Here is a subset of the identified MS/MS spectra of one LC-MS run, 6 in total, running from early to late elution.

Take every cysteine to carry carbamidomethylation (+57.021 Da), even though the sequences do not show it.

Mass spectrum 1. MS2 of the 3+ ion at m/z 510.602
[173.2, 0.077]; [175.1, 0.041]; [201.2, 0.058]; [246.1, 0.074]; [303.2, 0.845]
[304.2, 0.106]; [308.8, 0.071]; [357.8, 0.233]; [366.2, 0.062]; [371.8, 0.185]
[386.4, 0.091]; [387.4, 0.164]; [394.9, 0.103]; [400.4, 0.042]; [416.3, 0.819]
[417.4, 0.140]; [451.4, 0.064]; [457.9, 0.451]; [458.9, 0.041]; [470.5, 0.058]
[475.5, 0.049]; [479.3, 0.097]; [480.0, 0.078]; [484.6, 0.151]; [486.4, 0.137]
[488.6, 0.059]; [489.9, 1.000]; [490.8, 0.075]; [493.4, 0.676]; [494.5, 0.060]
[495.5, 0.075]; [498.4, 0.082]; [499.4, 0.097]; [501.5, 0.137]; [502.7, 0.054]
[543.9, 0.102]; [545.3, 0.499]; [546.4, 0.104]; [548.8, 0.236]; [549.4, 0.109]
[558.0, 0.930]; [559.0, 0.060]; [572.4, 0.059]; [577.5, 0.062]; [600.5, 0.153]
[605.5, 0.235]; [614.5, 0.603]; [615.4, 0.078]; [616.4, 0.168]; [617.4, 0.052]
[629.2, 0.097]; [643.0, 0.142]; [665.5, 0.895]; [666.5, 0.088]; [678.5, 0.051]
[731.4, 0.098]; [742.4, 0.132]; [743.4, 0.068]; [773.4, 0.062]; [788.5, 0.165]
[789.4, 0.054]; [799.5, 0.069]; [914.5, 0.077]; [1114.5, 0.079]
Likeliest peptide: AGHLSYLGDAEIGAR (99%)
Modifications: none
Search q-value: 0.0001
Neutral mass: 1528.784 Da
Order taken from the database: A1-Y6
Peak identities: y1 175.1, y2 246.1, y3 303.2, y6 2+ 308.8, y7 2+ 366.2, b7 2+ 371.8, y8 2+ 394.9, b8 2+ 400.4, y4 416.3, y4 isotope 417.4, y9 2+ 451.4, b9 2+ 457.9, b10 2+ 493.4, y5 545.3, y5 isotope 546.4, b11-H2O 2+ 548.8, b11 2+ 558.0, b12-H2O 2+ 605.5, b12 2+ 614.5, y6 616.4, y6 isotope 617.4, b6 629.2, b13 2+ 643.0, b14 2+ 678.5, y7 731.4, b7 742.4, b7 isotope 743.4, y8 788.5, y8 isotope 789.4, b8 799.5, b9 914.5, b11 1114.5

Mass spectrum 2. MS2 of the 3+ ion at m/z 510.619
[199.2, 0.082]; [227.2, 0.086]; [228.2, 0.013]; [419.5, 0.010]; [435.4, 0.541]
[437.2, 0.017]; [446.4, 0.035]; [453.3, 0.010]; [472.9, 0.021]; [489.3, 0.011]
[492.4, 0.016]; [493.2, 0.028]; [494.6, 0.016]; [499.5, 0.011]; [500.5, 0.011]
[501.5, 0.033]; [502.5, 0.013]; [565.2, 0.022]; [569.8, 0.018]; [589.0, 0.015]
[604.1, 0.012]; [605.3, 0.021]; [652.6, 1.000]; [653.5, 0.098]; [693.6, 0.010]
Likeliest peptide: LLPERVEFWQGR (90%)
Modifications: none
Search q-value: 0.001
Neutral mass: 1528.835 Da
Order taken from the database: P3-F8, W9-R12
Peak identities: a2 199.2, b2 227.2, y10 3+ 435.4, y11 3+ 472.9, b8 2+ 493.2, y10 2+ 652.6

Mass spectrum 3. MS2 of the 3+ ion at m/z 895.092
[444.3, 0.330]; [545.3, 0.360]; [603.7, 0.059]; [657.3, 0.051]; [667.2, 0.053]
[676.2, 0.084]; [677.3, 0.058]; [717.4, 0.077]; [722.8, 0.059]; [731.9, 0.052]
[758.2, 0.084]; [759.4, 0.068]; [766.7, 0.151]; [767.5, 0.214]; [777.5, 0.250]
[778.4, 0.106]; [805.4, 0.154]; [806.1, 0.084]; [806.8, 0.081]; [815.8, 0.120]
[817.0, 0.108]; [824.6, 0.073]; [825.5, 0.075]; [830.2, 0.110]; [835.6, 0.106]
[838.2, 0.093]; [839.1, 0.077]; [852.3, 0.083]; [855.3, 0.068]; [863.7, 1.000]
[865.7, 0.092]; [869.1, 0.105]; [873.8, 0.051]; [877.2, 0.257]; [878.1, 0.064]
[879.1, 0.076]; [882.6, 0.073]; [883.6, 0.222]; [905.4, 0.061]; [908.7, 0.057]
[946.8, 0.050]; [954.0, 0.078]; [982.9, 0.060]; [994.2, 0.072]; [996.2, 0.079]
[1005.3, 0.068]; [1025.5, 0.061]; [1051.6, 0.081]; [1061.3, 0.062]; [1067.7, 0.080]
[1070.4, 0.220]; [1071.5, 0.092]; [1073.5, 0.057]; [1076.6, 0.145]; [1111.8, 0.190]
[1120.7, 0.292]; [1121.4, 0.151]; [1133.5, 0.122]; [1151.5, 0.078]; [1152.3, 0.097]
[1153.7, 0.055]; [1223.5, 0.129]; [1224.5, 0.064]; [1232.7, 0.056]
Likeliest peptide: EMQAHPASEAGNPLVDMQTMTPTAR (90%)
Modifications: none
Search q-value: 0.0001
Neutral mass: 2682.254 Da
Order taken from the database: E1-N12, P13-L14, T19-M20, P22-R25
Peak identities: y4 444.3, y5 545.3, y6 or b6-H2O 676.2, b14 2+ 717.4, b15 2+ 766.7, y7 777.5, y7 isotope 778.4, b16 2+ 824.6, y8 905.4, b18 2+ 954.0, b20 2+ 1070.4, b21 2+ 1120.7, y10-H2O 1133.5, y10 1151.5, b12 1223.5, b12 isotope 1224.5

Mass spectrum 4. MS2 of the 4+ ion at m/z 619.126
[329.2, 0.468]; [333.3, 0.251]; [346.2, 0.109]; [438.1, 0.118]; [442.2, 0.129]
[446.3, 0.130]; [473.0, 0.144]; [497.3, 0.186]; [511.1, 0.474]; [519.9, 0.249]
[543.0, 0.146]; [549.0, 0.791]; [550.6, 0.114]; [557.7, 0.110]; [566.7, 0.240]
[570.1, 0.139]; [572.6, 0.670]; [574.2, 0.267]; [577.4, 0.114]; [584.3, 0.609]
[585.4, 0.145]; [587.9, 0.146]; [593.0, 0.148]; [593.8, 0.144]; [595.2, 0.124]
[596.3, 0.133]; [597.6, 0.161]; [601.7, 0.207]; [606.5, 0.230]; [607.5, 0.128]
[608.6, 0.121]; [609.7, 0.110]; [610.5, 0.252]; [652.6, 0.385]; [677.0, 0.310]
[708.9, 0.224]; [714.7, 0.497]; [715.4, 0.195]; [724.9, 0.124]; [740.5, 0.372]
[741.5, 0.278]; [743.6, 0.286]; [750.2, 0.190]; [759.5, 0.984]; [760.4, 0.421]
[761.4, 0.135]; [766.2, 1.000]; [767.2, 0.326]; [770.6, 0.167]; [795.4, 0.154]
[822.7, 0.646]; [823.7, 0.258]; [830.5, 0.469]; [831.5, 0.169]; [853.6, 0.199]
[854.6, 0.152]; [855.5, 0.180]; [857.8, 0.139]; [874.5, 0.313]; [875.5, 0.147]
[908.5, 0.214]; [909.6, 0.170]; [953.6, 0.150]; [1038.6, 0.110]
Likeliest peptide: VAKNPVKLPAGVEINLAGQQLSVK (90%)
Modifications: none
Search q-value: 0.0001
Neutral mass: 2472.475 Da
Order taken from the database: V1-V12, G18-Q19, S22-K24
Peak identities: y3 333.3, y4 446.3, b15 3+ 511.1, b16 3+ 549.0, b17 3+ 572.6, y5 574.2, b12 2+ 587.9, b13 2+ 652.6, b20 3+ 677.0, b14 2+ 708.9, b21 3+ 714.7, y7 759.5, y7 isotope 760.4, b15 2+ 766.2, b16 2+ 822.7, y8 830.5, y8 isotope 831.5

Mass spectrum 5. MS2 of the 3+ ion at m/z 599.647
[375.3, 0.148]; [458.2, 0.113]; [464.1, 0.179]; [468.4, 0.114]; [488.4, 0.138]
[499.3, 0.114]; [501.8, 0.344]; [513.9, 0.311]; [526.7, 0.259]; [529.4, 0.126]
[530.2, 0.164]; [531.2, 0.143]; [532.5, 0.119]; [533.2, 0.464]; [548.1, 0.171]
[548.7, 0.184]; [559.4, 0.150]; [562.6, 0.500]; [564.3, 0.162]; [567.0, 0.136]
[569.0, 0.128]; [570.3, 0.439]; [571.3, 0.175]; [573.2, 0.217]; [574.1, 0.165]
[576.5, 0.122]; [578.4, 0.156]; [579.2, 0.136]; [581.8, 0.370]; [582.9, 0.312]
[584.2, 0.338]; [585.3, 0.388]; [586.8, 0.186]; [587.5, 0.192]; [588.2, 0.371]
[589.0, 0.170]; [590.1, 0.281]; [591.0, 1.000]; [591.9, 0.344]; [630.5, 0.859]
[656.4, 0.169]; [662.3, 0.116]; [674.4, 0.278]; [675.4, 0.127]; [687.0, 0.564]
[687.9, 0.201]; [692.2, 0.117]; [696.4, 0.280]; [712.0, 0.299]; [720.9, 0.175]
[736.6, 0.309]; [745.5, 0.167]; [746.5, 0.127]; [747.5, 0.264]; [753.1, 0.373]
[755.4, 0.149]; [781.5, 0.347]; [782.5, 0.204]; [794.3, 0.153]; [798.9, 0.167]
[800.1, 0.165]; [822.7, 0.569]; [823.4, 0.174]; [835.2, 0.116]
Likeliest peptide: SALEQSPPELAADIAER (90%)
Modifications: none
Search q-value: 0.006
Neutral mass: 1795.919 Da
Order taken from the database: S1-Q5, S6-L10, A12-D13, E16-R17
Peak identities: y3 375.3, y4 488.4, b5 529.4, b11 2+ 562.6, y6 674.4, y6 isotope 675.4, b14 2+ 712.0, y7 745.5, b15 2+ 747.5

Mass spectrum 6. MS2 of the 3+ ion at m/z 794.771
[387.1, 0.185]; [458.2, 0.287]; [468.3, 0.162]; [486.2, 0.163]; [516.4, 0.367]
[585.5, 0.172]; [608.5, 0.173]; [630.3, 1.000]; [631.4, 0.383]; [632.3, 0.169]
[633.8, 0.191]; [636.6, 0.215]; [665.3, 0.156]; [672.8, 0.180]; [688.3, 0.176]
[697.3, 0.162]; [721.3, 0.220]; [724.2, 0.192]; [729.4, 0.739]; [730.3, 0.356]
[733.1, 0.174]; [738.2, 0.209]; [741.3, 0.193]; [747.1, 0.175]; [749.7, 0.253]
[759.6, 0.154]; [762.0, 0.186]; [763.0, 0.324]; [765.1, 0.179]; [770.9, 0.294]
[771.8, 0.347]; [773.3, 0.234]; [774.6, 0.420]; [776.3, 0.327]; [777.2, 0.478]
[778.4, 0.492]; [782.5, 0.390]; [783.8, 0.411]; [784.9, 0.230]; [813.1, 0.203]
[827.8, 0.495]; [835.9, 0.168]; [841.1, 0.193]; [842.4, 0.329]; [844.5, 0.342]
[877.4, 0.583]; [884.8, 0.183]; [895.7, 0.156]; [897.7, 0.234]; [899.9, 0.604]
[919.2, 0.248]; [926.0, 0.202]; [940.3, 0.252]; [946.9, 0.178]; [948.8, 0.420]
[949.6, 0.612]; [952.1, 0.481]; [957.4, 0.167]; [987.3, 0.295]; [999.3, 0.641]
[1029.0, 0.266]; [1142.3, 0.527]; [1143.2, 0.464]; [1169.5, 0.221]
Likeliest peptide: VDGDVVTLQALKDADLVNQNVR (99%)
Modifications: none
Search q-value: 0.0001
Neutral mass: 2381.291 Da
Order taken from the database: D2-D4, T7-L11, K12-A14, Q19-R22
Peak identities: b4 387.1, b5-H2O 468.3, b5 486.2, y4 516.4, y5 630.3, y5 isotope 631.4, y11 2+ 636.6, y6 729.4, y6 isotope 730.3, b15-H2O 2+ or y21 3+ 762.0, b15 2+ 770.9, b16 2+ 827.8, y7 842.4, b17 2+ 877.4, y16 2+ 899.9, y8 957.4, y21 2+ 1142.3

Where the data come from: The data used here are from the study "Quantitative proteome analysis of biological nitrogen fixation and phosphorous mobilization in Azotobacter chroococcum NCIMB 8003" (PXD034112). Cells washed in phosphate buffer, sonicated, proteins precipitated with 2D Clean-Up kit, resuspended in urea buffer; label-free LC-MS/MS on Orbitrap Fusion. Conditions of this sample: organism: Azotobacter chroococcum; strain: NCIMB 8003; material: cells. Proteolysis was carried out with trypsin. Mass spectrometer Orbitrap Fusion, fragmentation CID. Fragment masses are of low resolution, good to about 0.5 m/z.